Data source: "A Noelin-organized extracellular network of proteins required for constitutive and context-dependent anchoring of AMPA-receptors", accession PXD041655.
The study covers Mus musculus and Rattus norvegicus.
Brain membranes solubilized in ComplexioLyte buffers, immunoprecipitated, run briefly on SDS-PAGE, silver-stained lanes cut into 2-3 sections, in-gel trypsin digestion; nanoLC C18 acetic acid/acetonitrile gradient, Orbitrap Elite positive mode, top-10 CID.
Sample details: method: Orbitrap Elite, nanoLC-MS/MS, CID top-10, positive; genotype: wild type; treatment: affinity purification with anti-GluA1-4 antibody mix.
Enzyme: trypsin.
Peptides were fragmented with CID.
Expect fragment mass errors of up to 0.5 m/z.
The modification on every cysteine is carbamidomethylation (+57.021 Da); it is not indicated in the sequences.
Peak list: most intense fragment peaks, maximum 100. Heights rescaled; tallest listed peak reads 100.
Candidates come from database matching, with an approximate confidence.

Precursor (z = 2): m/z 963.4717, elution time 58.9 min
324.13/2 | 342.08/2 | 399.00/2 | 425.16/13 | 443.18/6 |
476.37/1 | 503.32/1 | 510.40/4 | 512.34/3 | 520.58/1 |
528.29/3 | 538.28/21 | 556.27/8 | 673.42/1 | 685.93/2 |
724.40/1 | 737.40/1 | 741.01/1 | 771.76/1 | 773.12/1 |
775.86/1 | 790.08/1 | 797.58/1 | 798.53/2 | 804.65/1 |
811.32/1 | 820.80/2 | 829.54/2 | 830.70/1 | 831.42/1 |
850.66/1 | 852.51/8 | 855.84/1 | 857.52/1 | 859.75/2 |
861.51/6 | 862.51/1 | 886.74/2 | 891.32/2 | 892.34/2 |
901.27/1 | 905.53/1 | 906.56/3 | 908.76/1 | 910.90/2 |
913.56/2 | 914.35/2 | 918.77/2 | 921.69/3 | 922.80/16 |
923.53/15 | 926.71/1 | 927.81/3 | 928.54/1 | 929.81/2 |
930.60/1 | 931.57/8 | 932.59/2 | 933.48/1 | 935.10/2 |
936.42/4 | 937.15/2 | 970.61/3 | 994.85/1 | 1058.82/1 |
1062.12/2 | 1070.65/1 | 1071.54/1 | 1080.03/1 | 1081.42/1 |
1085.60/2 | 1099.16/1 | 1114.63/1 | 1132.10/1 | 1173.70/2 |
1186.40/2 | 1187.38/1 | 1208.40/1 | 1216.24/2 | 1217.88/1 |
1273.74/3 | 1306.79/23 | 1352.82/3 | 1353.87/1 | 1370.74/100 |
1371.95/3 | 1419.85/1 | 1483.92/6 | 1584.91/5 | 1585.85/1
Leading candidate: GFHTIPSTDISM[Oxidation]FTLSR, 99%
Share of listed intensity explained: 53%
Source protein: Voltage-dependent calcium channel gamma-3 subunit (Cacng3, Q9JJV5)
Protein positions: 253-269
Observed mass: 1924.929 Da
Order not fixed by the main ion series: G1-F2, S7-D9, I10-R17
Ions assigned: y8 (970.61) | y11 (1273.74) | y12 (1370.74) | y12 2+ (685.93) | y13 (1483.92) | y14 (1584.91) | y15 2+ (861.51) | b4 (443.18) | b5 (556.27) | y12-H2O (1352.82) | y15-H2O 2+ (852.51) | b3-H2O (324.13) | b4-H2O (425.16) | b5-H2O (538.28) | a5 (528.29) | y12-H2O M+1 (1353.87) | y14 M+1 (1585.85)